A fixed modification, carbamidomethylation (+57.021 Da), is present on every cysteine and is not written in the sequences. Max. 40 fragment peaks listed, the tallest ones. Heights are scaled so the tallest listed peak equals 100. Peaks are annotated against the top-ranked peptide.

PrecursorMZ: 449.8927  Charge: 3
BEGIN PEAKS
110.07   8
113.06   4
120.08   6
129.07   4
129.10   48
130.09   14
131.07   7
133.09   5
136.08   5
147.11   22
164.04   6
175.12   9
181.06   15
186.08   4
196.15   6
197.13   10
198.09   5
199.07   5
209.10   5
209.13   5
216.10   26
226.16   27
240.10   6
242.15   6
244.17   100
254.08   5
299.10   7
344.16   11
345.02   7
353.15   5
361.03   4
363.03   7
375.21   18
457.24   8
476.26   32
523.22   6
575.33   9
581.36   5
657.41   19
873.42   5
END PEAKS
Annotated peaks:
- y1, 147.11
- y2, 244.17
- y3, 375.21
- y4, 476.26
- y5, 575.33
- b2, 216.10
- b3, 344.16
- b4, 457.24
- y1-H2O, 129.10
- y1-NH3, 130.09
- y2-H2O, 226.16
- y8-H2O, 873.42
- b2-H2O, 198.09
- b2-NH3, 199.07
- internal QL, 242.15
Peptide matches:
#1 SQQLDSNVTMPK (0.99)
Mods: none | Molecular formula: C55H94N16O21S | Calculated monoisotopic mass: 1346.6500 Da | Error: +4.6 ppm | Share of listed intensity explained: 66% | Bond coverage: 8 of 11 | Source protein: Gem-associated protein 2 (GEMIN2, O14893) | Protein positions: 126-137 | Stretches of unproven order: S1-Q2, D5-N7

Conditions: The sample originates from Homo sapiens. Digestion: trypsin. Note that fragmentation was by HCD.